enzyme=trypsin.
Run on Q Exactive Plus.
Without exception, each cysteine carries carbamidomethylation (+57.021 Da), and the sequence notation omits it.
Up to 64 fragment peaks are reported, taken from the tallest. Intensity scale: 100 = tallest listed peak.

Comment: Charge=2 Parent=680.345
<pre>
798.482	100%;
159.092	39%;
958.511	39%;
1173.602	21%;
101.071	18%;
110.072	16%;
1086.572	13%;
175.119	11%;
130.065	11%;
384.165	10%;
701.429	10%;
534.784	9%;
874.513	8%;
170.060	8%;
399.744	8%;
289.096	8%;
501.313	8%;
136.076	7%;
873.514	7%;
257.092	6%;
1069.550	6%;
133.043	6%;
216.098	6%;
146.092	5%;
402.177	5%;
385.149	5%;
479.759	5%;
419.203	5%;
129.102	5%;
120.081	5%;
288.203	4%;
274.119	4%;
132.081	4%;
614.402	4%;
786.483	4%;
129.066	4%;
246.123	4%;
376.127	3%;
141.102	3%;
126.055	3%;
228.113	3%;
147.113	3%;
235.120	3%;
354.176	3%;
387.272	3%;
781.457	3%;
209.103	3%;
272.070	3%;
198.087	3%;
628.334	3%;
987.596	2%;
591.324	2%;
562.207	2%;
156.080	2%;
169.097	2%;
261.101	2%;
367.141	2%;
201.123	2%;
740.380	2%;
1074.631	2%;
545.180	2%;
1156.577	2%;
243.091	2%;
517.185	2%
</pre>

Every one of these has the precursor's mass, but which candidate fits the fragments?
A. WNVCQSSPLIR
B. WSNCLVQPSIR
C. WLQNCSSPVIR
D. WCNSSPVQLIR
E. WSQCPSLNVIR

The answer is WSQCPSLNVIR, option E.

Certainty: 0.99
Peak labels: 101.071 imm Q; 133.043 imm C(cam); 159.092 imm W; 175.119 y1; 198.087 internal SQ-H2O; 201.123 internal SL; 216.098 internal SQ; 246.123 a2; 261.101 internal QC-CO; 274.119 b2; 288.203 y2; 289.096 internal QC; 376.127 internal SQC; 384.165 b3-H2O; 385.149 b3-NH3; 387.272 y3; 399.744 y7++; 402.177 b3; 479.759 y8++; 501.313 y4; 534.784 y9-H2O++; 545.180 b4-NH3; 562.207 b4; 614.402 y5; 701.429 y6; 781.457 y7-NH3; 798.482 y7; 958.511 y8; 1069.550 y9-NH3; 1086.572 y9; 1156.577 y10-NH3; 1173.602 y10